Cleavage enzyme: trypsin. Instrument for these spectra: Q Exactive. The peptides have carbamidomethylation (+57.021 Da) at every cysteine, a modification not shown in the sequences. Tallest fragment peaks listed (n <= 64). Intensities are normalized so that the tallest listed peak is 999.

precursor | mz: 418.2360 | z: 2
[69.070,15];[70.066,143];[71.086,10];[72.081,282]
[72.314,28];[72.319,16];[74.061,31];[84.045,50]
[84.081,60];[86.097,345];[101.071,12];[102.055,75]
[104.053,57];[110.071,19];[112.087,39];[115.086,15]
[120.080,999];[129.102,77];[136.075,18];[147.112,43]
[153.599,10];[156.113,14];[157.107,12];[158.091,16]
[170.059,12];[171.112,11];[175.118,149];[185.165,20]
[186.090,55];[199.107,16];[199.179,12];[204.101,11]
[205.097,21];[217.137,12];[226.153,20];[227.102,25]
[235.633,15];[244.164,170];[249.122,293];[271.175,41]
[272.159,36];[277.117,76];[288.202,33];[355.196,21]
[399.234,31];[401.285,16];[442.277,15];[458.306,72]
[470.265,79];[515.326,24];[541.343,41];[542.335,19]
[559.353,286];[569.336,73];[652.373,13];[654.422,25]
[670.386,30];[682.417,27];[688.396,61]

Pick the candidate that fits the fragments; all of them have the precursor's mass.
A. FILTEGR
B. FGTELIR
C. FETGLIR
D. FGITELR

C
How many b and y ions match? 2 for A, 5 for B, 7 for C and 4 for D.

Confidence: 99%
Fragment annotation: {"120.080": "imm. F", "86.097": "imm. L/I", "249.122": "a2", "559.353": "y5", "175.118": "y1", "277.117": "b2", "102.055": "imm. E", "458.306": "y4", "688.396": "y6", "84.045": "imm. E-H2O", "271.175": "y2-NH3", "541.343": "y5-H2O", "112.087": "imm. R-NH3", "272.159": "internal TGL", "288.202": "y2", "74.061": "imm. T", "670.386": "y6-H2O", "401.285": "y3", "158.091": "y1-NH3", "157.107": "y1-H2O", "171.112": "internal GL"}